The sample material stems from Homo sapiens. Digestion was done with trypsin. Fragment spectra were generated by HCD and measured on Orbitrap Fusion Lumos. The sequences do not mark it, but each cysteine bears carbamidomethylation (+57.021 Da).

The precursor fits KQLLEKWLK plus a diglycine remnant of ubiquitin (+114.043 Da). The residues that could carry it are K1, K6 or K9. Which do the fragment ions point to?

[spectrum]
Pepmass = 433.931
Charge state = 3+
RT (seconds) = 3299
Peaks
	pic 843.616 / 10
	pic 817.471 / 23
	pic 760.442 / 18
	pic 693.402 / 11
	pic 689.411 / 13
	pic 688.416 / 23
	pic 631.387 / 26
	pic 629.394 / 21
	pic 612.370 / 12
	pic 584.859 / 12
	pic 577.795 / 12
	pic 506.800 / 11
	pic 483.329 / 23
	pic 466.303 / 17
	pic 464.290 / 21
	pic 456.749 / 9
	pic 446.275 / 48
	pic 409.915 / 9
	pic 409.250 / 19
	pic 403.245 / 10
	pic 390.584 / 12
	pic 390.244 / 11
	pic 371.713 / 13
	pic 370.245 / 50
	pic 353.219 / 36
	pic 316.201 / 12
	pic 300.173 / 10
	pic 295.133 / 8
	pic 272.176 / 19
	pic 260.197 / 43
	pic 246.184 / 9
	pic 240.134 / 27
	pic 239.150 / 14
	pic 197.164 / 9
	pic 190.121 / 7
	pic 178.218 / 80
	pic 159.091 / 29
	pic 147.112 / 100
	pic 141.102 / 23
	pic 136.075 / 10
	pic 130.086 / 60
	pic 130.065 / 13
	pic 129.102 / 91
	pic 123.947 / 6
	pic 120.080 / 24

K6 carries the modification: KQLLEK(gg)WLK. Ion evidence (y1 at 147.112, y2 at 260.197 and y3 at 446.275) fits K6, not K9. The signal assigned to b3 at 370.245, b4 at 483.329 and y4 at 688.416 is compatible with K6 and not with K1.

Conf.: very high
Fragment annotation: y1 147.11, y2 260.20, y3 446.28, y4 688.42, b3 370.25, b4 483.33, b5 612.37, y1-H2O 129.10, y1-NH3 130.09, b2-H2O 239.15, b2-NH3 240.13, b2-H2O++ 120.08, b3-NH3 353.22, b4-NH3 466.30, int(WL-CO) 272.18, int(WL) 300.17, immonium W 159.09